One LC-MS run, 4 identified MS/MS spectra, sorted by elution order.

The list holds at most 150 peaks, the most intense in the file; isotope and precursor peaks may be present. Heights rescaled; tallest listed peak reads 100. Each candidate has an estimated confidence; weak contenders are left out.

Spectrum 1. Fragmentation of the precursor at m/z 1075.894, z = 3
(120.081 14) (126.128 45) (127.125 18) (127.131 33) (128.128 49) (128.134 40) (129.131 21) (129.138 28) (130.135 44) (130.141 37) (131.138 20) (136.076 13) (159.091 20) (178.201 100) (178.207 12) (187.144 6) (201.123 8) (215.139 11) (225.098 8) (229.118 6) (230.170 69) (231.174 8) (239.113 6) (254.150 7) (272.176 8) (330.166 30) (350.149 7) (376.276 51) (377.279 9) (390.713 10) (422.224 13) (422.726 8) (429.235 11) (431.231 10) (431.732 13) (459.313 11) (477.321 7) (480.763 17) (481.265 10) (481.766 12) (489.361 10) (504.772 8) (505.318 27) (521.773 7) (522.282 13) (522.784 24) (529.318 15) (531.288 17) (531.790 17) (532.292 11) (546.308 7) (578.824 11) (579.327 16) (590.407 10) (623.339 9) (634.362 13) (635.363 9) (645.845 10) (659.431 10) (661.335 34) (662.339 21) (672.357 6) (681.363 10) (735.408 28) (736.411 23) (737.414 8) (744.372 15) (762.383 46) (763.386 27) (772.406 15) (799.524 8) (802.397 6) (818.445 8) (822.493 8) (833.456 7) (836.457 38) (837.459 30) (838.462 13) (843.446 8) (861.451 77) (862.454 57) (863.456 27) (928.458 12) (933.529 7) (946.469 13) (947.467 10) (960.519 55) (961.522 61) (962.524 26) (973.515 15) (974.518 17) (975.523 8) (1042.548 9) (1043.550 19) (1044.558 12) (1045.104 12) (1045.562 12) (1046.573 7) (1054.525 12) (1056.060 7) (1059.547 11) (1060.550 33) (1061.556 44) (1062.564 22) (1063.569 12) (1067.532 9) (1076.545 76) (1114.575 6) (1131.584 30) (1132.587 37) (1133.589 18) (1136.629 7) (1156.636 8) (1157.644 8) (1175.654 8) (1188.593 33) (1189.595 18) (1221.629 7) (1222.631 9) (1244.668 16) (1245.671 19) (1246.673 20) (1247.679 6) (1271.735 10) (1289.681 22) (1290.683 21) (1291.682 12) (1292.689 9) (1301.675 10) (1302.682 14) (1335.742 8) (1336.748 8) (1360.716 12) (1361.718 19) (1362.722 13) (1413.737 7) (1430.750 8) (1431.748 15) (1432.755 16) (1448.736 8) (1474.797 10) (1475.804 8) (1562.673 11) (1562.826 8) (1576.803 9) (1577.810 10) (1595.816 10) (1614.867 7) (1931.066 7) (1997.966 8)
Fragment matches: 376.276: y_1 +K[TMT6plex], 505.318: y_2 +E, 634.362: y_3 +E, 735.408: y_4 +T, 836.457: y_5 +T, 973.515: y_6 +H, 1060.550: y_7 +S, 1131.584: y_8 +A, 1244.668: y_9 +I, 1430.750: y_10 +W, 546.308: b_3 +[TMT6plex]-STQ, 661.335: b_4 +D, 762.383: b_5 +T, 861.451: b_6 +V, 960.519: b_7 +V, 1289.681: b_10 +TLD, 1360.716: b_11 +A, 818.445: y_5-18, 521.773: y_7-18^2, 744.372: b_5-18, 843.446: b_6-18, 1043.550: b_8-18, 1156.636: b_9-18, 833.456: a_6, 187.144: int. TL-28, 201.123: int. TV, 215.139: int. TL, 225.098: int. SH, 229.118: int. LD, 239.113: int. HT, 330.166: int. TLD, 350.149: int. YW, 429.235: int. VTLD, 136.076: Imm-Y, 159.091: Imm-W, 230.170: tag ion, 126.128: reporter ion, 127.125: reporter ion, 127.131: reporter ion, 128.128: reporter ion, 128.134: reporter ion, 129.131: reporter ion, 129.138: reporter ion, 130.135: reporter ion, 130.141: reporter ion, 131.138: reporter ion, 231.174: tag ion iso1, 377.279: y_1 iso1, 635.363: y_3 iso1, 662.339: b_4 iso1, 736.411: y_4 iso1, 737.414: y_4 iso2, 763.386: b_5 iso1, 837.459: y_5 iso1, 838.462: y_5 iso2, 862.454: b_6 iso1, 863.456: b_6 iso2, 961.522: b_7 iso1, 962.524: b_7 iso2, 974.518: y_6 iso1, 975.523: y_6 iso2, 1044.558: b_8-18 iso1, 1045.562: b_8-18 iso2, 1046.573: b_8-18 iso3, 1061.556: y_7 iso1, 1062.564: y_7 iso2, 1063.569: y_7 iso3, 1132.587: y_8 iso1, 1133.589: y_8 iso2, 1157.644: b_9-18 iso1, 1245.671: y_9 iso1, 1246.673: y_9 iso2, 1247.679: y_9 iso3, 1290.683: b_10 iso1, 1291.682: b_10 iso2, 1292.689: b_10 iso3, 1361.718: b_11 iso1, 1362.722: b_11 iso2, 1431.748: y_10 iso1, 1432.755: y_10 iso2
Shortlist:
1) [TMT6plex]-STQDTVVTLDALSAYWIASHTTEEK[TMT6plex] as its M+1 isotope | 99%
Modifications: a TMT 6/10/11-plex tag on the N-terminus and a TMT 6/10/11-plex tag on K25
Intensity explained: 66%
Residues the ladder does not order: S1-Q3, T8-D10, L12-Y15

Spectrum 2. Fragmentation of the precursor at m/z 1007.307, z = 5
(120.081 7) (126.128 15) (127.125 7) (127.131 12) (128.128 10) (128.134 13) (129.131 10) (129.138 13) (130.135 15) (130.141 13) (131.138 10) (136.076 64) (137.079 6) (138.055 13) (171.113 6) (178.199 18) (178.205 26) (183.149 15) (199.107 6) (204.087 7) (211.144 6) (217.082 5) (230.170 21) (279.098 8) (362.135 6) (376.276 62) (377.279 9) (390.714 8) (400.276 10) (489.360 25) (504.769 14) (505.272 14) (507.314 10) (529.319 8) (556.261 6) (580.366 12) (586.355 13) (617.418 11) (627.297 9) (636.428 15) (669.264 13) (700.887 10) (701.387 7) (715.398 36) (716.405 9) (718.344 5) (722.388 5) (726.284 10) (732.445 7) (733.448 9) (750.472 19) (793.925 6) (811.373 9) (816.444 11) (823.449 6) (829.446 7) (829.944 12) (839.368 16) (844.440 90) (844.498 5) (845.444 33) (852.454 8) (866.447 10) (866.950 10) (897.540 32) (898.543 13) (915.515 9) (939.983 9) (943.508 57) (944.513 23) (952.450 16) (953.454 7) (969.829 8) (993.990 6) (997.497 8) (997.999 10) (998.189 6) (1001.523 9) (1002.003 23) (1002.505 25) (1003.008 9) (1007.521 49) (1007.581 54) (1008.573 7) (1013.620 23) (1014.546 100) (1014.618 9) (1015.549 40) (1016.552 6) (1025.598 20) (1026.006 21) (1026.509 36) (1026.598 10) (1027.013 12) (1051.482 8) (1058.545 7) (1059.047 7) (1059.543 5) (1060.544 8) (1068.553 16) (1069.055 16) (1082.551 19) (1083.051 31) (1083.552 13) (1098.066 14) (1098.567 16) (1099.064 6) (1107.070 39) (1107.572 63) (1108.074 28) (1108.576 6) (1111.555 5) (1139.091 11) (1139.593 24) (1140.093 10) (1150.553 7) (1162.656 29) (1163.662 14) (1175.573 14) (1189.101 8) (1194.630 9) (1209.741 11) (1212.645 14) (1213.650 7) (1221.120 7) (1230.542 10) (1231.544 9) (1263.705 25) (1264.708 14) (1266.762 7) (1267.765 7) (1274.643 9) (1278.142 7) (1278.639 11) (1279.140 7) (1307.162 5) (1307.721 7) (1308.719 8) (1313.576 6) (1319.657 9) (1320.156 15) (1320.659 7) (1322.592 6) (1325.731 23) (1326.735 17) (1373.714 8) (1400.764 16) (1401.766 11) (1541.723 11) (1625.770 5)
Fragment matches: 376.276: y_1 +K[TMT6plex], 489.360: y_2 +I, 636.428: y_3 +F, 750.472: y_4 +N, 897.540: y_5 +F, 1025.598: y_6 +Q, 1162.656: y_7 +H, 1263.705: y_8 +T, 1400.764: y_9 +H, 700.887: y_9^2, 793.925: y_10^2 +W, 829.446: y_11^2 +A, 1002.003: y_14^2 +SEE, 1058.545: y_15^2 +L, 1107.070: y_16^2 +P, 400.276: b_2 +[TMT6plex]-GL, 586.355: b_3 +W, 715.398: b_4 +E, 844.440: b_5 +E, 943.508: b_6 +V, 1014.546: b_7 +A, 1212.645: b_9 +PT, 1325.731: b_10 +L, 866.447: b_14^2, 939.983: b_15^2 +F, 997.497: b_16^2 +D, 1026.006: b_17^2 +G, 1082.551: b_18^2 +I, 1139.091: b_19^2 +L, 1278.142: b_21^2 +YD, 733.448: y_4-17, 1098.066: y_16-18^2, 1194.630: b_9-18, 1307.721: b_10-18, 1319.657: b_22-18^2, 816.444: a_5, 915.515: a_6, 171.113: int. VA, 183.149: int. LP-28, 199.107: int. PT, 211.144: int. LP, 217.082: int. DT, 279.098: int. YD, 556.261: int. PLSEE, 627.297: int. PLSEEA, 669.264: int. PDGHFD, 120.081: Imm-F, 136.076: Imm-Y, 230.170: tag ion, 126.128: reporter ion, 127.125: reporter ion, 127.131: reporter ion, 128.128: reporter ion, 128.134: reporter ion, 129.131: reporter ion, 129.138: reporter ion, 130.135: reporter ion, 130.141: reporter ion, 131.138: reporter ion, 137.079: Imm-Y iso1, 377.279: y_1 iso1, 701.387: y_9^2 iso1, 716.405: b_4 iso1, 829.944: y_11^2 iso1, 845.444: b_5 iso1, 866.950: b_14^2 iso1, 898.543: y_5 iso1, 944.513: b_6 iso1, 997.999: b_16^2 iso1, 1002.505: y_14^2 iso1, 1003.008: y_14^2 iso2, 1015.549: b_7 iso1, 1016.552: b_7 iso2, 1026.509: b_17^2 iso1, 1026.598: y_6 iso1, 1027.013: b_17^2 iso2, 1059.047: y_15^2 iso1, 1059.543: y_15^2 iso2, 1083.051: b_18^2 iso1, 1083.552: b_18^2 iso2, 1098.567: y_16-18^2 iso1, 1099.064: y_16-18^2 iso2, 1107.572: y_16^2 iso1, 1108.074: y_16^2 iso2, 1108.576: y_16^2 iso3, 1139.593: b_19^2 iso1, 1140.093: b_19^2 iso2, 1163.662: y_7 iso1, 1213.650: b_9 iso1, 1264.708: y_8 iso1, 1278.639: b_21^2 iso1, 1279.140: b_21^2 iso2, 1308.719: b_10-18 iso1, 1320.156: b_22-18^2 iso1, 1320.659: b_22-18^2 iso2, 1326.735: b_10 iso1, 1401.766: y_9 iso1
Shortlist:
1) [TMT6plex]-GLWEEVAPTLPDGHFDGILYDTYPLSEEAWHTHQFNFIK[TMT6plex] as its M+1 isotope | 99%
Modifications: a TMT 6/10/11-plex tag on the N-terminus and a TMT 6/10/11-plex tag on K39
Intensity explained: 74%
Residues the ladder does not order: G1-L2, P8-T9, P11-H14, Y20-D21, T22-Y23, S26-E28

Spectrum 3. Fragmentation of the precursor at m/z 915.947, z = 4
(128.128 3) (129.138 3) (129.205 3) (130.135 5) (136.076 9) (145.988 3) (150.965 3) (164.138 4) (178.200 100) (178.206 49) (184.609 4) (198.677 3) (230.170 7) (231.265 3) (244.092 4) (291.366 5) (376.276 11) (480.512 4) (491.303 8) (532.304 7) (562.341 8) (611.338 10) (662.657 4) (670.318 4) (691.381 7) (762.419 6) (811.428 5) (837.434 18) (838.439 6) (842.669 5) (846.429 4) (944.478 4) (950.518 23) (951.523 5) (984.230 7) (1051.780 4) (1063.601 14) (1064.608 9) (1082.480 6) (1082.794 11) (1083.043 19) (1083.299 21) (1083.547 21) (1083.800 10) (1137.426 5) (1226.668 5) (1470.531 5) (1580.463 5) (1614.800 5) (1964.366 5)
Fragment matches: 376.276: y_1 +K[TMT6plex], 491.303: y_2 +D, 562.341: y_3 +A, 691.381: y_4 +E, 762.419: y_5 +A, 1082.480: y_7 +C[Carbamidomethyl]C[Carbamidomethyl], 611.338: b_3 +[TMT6plex]-FYA, 837.434: b_5 +PE, 950.518: b_6 +L, 1063.601: b_7 +L, 1226.668: b_8 +Y, 136.076: Imm-Y, 230.170: tag ion, 128.128: reporter ion, 129.138: reporter ion, 130.135: reporter ion, 838.439: b_5 iso1, 951.523: b_6 iso1, 1064.608: b_7 iso1
Shortlist:
1) [TMT6plex]-FYAPELLYYAEQYNEILTQC[Carbamidomethyl]C[Carbamidomethyl]AEADK[TMT6plex] | 90%
Modifications: a TMT 6/10/11-plex tag on the N-terminus, carbamidomethylation on C20, carbamidomethylation on C21 and a TMT 6/10/11-plex tag on K26
Intensity explained: 33%
Residues the ladder does not order: F1-A3, P4-E5, Y9-Q19

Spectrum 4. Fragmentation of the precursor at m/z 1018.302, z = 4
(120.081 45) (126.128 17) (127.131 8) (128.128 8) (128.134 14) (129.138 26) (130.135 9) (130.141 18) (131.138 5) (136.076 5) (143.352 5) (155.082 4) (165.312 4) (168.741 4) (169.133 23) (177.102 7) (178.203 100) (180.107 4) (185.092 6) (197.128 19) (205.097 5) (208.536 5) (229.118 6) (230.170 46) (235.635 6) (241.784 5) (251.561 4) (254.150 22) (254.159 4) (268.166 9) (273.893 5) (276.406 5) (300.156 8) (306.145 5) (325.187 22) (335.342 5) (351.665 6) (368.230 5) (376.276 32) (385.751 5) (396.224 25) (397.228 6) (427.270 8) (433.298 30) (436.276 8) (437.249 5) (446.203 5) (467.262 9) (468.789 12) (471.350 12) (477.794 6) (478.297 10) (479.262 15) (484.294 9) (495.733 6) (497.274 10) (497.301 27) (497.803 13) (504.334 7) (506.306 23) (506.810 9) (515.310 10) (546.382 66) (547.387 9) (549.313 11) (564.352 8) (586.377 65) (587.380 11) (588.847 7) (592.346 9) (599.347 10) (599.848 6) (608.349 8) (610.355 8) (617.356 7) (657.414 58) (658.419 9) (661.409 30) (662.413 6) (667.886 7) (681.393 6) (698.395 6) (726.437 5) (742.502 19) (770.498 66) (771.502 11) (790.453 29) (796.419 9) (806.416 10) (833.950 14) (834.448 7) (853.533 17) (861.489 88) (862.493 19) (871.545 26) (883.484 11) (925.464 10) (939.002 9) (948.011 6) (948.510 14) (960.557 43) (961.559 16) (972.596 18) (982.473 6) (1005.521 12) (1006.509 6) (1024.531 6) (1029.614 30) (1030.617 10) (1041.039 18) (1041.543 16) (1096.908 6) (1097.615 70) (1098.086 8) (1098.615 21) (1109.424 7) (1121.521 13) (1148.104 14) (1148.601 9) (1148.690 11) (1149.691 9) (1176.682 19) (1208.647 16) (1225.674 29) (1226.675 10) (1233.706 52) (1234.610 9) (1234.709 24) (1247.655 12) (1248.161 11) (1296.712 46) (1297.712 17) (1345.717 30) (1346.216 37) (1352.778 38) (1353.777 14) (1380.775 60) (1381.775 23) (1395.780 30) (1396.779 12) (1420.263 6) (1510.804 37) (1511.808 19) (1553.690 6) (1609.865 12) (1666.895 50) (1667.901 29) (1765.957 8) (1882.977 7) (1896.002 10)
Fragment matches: 376.276: y_1 +K[TMT6plex], 433.298: y_2 +G, 546.382: y_3 +L, 661.409: y_4 +D, 790.453: y_5 +E, 861.489: y_6 +A, 960.557: y_7 +V, 1097.615: y_8 +H, 549.313: y_8^2, 1225.674: y_9 +Q, 1296.712: y_10 +A, 1395.780: y_11 +V, 698.395: y_11^2, 1510.804: y_12 +D, 1609.865: y_13 +V, 1666.895: y_14 +G, 833.950: y_14^2, 1765.957: y_15 +V, 883.484: y_15^2, 948.011: y_16^2 +E, 1005.521: y_17^2 +D, 1041.039: y_18^2 +A, 1148.104: y_20^2 +TL, 1247.655: y_23^2 +GAA, 1345.717: y_25^2 +PV, 471.350: b_2 +K[TMT6plex]L, 586.377: b_3 +D, 657.414: b_4 +A, 770.498: b_5 +L, 385.751: b_5^2, 871.545: b_6 +T, 436.276: b_6^2, 972.596: b_7 +T, 1029.614: b_8 +G, 515.310: b_8^2, 1176.682: b_9 +F, 588.847: b_9^2, 1233.706: b_10 +G, 617.356: b_10^2, 1380.775: b_11 +F, 1208.647: y_9-17, 939.002: y_16-18^2, 853.533: b_6-18, 427.270: b_6-18^2, 477.794: b_7-18^2, 506.306: b_8-18^2, 608.349: b_10-18^2, 742.502: a_5, 1148.690: a_9, 1352.778: a_11, 169.133: int. PV-28, 177.102: int. GF-28, 197.128: int. PV, 205.097: int. GF, 229.118: int. LD, 254.150: int. PVG, 300.156: int. LDA, 306.145: int. TGF, 325.187: int. PVGA, 396.224: int. PVGAA, 497.274: int. PVGAAT, 120.081: Imm-F, 230.170: tag ion, 126.128: reporter ion, 127.131: reporter ion, 128.128: reporter ion, 128.134: reporter ion, 129.138: reporter ion, 130.135: reporter ion, 130.141: reporter ion, 131.138: reporter ion, 397.228: int. PVGAA iso1, 506.810: b_8-18^2 iso1, 547.387: y_3 iso1, 587.380: b_3 iso1, 658.419: b_4 iso1, 662.413: y_4 iso1, 771.502: b_5 iso1, 834.448: y_14^2 iso1, 862.493: y_6 iso1, 948.510: y_16^2 iso1, 961.559: y_7 iso1, 1030.617: b_8 iso1, 1041.543: y_18^2 iso1, 1098.615: y_8 iso1, 1148.601: y_20^2 iso1, 1149.691: a_9 iso1, 1226.675: y_9 iso1, 1234.709: b_10 iso1, 1248.161: y_23^2 iso1, 1297.712: y_10 iso1, 1346.216: y_25^2 iso1, 1353.777: a_11 iso1, 1381.775: b_11 iso1, 1396.779: y_11 iso1, 1511.808: y_12 iso1, 1667.901: y_14 iso1
Shortlist:
1) K[TMT6plex]LDALTTGFGFPVGAATLADEVGVDVAQHVAEDLGK[TMT6plex] | 99%
Modifications: a TMT 6/10/11-plex tag on K1 and a TMT 6/10/11-plex tag on K36
Intensity explained: 81%
Residues the ladder does not order: K1-L2, P12-V13, G14-A16, T17-L18

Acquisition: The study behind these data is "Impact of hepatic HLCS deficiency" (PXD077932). The analysed material came from Mus musculus. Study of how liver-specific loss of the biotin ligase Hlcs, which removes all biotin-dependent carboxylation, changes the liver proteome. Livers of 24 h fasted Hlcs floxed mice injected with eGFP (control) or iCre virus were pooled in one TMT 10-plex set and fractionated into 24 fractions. Recorded for this sample: run type: fraction series; material: liver; genotype: Hlcs floxed; time: 24 h fasted; tmt mix: eGFP-injected control and iCre-injected Hlcs liver knockout; fraction: 8. The sample was digested using trypsin. The spectra come from Orbitrap Fusion Lumos, and fragmentation was by HCD.